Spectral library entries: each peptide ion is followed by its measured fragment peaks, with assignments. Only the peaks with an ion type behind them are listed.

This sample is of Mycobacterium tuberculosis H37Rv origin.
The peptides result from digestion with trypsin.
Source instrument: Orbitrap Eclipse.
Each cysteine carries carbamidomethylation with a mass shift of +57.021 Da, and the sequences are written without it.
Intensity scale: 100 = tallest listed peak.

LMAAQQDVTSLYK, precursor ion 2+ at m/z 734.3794
129.103 (22%) <y1-H2O>
136.076 (24%) <imm Y>
147.113 (19%) <y1>
217.137 (100%) <a2>
245.132 (61%) <b2>
310.176 (20%) <y2>
316.170 (54%) <b3>
423.257 (19%) <y3>
510.288 (18%) <y4>
532.275 (18%) <y9-H2O²⁺>
611.341 (35%) <y5>
710.412 (27%) <y6>
825.440 (43%) <y7>
936.456 (20%) <y8-NH3>
953.496 (73%) <y8>
1081.549 (44%) <y9>
1152.590 (58%) <y10>
1223.631 (92%) <y11>
Reliability: confident